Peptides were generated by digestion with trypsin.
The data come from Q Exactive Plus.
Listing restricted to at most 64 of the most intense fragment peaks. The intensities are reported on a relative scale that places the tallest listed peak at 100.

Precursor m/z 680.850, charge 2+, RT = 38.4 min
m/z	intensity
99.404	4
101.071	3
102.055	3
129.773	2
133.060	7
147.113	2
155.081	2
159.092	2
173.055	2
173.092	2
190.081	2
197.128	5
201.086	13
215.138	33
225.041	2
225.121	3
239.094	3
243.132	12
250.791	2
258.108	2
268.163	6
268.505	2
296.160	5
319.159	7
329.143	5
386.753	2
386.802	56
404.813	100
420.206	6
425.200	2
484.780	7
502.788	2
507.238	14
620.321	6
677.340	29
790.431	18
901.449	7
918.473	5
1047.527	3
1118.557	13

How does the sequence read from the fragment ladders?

Precursor m/z 680.850, charge 2+, neutral mass 1359.685 Da.

y series (read from the C-terminus; start 19.018, water plus a proton):
y1 147.113: +128.095 = K
y3 319.159: +172.046 = maybe D + G; order not shown
y4 420.206: +101.047 = T
y5 507.238: +87.032 = S
y6 620.321: +113.083 = L/I
y7 677.340: +57.019 = G
y8 790.431: +113.091 = L/I
y9 918.473: +128.042 = Q
y10 1047.527: +129.054 = E
y11 1118.557: +71.030 = A
From the end of the y ladder to the whole peptide (MH+): 242.14 = maybe E + L/I, or K + N; order not shown

So far the sequence reads [242.14 Da]AEQLGLST[172.046 Da]K, with masses in place of the unread parts. Any L could be I.

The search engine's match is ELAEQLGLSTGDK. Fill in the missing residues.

Gap 242.14 -> EL (242.127)
Gap 172.046 -> GD (172.048)
Peptide mass: 1359.688 Da (calculated).

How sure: high, 99%
Explained peaks: 101.071 immonium Q, 102.055 a1, 147.113 y1, 173.055 internal-GD, 173.092 internal-AE-CO, 201.086 internal-AE, 215.138 a2, 225.121 b2-H2O, 243.132 b2, 258.108 internal-EQ, 296.160 b3-H2O, 319.159 y3, 329.143 internal-AEQ, 420.206 y4, 425.200 b4-H2O, 507.238 y5, 620.321 y6, 677.340 y7, 790.431 y8, 901.449 y9-NH3, 918.473 y9, 1047.527 y10, 1118.557 y11